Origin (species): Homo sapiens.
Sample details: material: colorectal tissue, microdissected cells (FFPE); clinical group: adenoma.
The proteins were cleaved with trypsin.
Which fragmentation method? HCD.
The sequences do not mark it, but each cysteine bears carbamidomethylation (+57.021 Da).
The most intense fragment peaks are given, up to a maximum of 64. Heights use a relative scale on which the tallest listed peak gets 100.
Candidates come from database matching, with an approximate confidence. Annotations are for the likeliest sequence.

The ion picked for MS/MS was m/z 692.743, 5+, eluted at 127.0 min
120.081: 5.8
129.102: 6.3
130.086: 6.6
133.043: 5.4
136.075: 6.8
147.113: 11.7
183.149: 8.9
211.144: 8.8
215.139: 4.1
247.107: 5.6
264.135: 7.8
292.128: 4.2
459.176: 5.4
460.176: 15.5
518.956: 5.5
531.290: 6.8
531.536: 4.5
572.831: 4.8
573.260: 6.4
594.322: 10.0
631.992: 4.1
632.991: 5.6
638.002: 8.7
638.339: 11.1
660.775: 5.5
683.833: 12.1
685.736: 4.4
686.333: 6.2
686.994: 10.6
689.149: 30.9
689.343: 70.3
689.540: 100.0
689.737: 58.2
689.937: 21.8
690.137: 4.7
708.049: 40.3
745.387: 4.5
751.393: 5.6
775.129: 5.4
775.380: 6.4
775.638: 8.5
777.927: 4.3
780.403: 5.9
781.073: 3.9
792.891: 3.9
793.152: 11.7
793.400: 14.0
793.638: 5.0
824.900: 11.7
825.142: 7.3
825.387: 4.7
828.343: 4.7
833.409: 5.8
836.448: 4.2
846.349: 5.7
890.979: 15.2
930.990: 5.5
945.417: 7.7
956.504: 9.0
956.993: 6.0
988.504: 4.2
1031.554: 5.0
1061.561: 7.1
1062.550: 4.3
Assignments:
- 147.11: y1
- 777.93: y14++
- 518.96: y14+++
- 890.98: y16++
- 594.32: y16+++
- 956.50: y17++
- 638.00: y17+++
- 1061.56: y19++
- 708.05: y19+++
- 833.41: y22+++
- 292.13: b2
- 129.10: y1-H2O
- 130.09: y1-NH3
- 846.35: b7-NH3
- 945.42: b8-NH3
- 660.78: b11-H2O++
- 264.14: a2
- 689.15: precursor-H2O^5
- 689.34: precursor-NH3^5
- 133.04: Imm-C(cam)
- 136.08: Imm-Y
- 638.34: y17+++ iso1
- 689.54: precursor-NH3^5 iso1
- 689.74: precursor-NH3^5 iso2
- 689.94: precursor-NH3^5 iso3
Sequence: QYAPRCSVCSEPIMPEPGRDETVRVVALDK
How sure: 60%
Observed mass: 3458.679 Da